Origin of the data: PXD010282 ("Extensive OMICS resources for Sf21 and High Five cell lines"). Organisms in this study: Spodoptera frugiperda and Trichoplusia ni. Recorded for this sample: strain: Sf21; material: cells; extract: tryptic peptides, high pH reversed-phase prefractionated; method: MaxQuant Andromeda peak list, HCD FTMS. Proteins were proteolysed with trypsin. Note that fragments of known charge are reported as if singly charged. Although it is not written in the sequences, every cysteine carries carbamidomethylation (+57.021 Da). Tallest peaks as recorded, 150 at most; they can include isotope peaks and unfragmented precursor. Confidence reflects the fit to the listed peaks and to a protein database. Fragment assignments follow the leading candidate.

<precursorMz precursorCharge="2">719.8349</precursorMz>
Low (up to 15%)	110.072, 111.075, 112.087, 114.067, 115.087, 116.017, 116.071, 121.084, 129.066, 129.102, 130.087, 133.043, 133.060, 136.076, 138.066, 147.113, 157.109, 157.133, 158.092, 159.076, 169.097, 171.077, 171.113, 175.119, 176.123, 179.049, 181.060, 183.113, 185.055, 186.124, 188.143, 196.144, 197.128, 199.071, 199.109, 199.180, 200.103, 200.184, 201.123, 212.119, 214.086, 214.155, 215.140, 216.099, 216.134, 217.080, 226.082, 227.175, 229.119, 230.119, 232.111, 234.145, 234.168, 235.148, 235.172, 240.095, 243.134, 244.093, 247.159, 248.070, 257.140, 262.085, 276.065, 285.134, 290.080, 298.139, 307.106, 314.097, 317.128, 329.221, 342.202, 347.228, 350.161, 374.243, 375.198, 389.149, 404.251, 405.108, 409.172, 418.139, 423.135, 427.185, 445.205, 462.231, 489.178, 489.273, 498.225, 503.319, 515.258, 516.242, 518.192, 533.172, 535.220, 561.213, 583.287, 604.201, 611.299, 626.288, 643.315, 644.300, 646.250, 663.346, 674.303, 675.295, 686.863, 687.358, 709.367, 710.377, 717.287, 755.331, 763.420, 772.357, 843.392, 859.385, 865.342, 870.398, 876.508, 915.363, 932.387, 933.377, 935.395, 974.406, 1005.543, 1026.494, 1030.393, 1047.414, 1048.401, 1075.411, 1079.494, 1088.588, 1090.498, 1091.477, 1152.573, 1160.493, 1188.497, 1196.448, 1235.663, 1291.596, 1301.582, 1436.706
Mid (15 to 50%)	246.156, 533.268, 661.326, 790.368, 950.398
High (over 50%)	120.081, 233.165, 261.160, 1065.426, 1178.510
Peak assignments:
m/z 112.087: immonium R-17
m/z 120.081: immonium F
m/z 121.084: immonium F+i
m/z 133.043: immonium C(cam)
m/z 157.109: y1-18
m/z 158.092: y1-17
m/z 159.076: AS internal
m/z 175.119: y1
m/z 176.123: y1+i
m/z 199.071: SE-18 internal
m/z 199.180: LL-28 internal
m/z 200.103: QA internal
m/z 200.184: LL-28 internal+i
m/z 201.123: LD-28 internal
m/z 217.080: SE internal
m/z 227.175: LL internal
m/z 229.119: LD internal
m/z 233.165: a2
m/z 234.168: a2+i
m/z 235.172: a2+2i
m/z 246.156: y2
m/z 247.159: y2+i
m/z 248.070: DC-28 internal
m/z 261.160: b2
m/z 262.085: CE-28 internal
m/z 276.065: DC internal
m/z 290.080: CE internal
m/z 342.202: LLD internal
m/z 374.243: b3
m/z 375.198: y3
m/z 389.149: LDC internal
m/z 405.108: DCE internal
m/z 418.139: CEQ internal
m/z 445.205: y4-17
m/z 462.231: y4
m/z 489.178: CEQA internal
m/z 489.273: b4
m/z 515.258: y5-18
m/z 516.242: y5-17
m/z 518.192: LDCE internal
m/z 533.268: y5
m/z 643.315: y6-18
m/z 644.300: y6-17
m/z 661.326: y6
m/z 772.357: y7-18
m/z 790.368: y7
m/z 932.387: y8-18
m/z 933.377: y8-17
m/z 950.398: y8
m/z 1047.414: y9-18
m/z 1048.401: y9-17
m/z 1065.426: y9
m/z 1160.493: y10-18
m/z 1178.510: y10
m/z 1291.596: y11
Proposed peptide: FLLDCEQASEAR
Est. probability: 99%
Alternatives: none found
Modified residues: only the fixed ones | Molecular formula: C60H95N17O22S | Calculated monoisotopic mass: 1437.6558 Da | Precursor mass error: -0.4 ppm | Matched intensity: 83% | Observed mass: 1437.655 Da | Order not shown by the fragments: none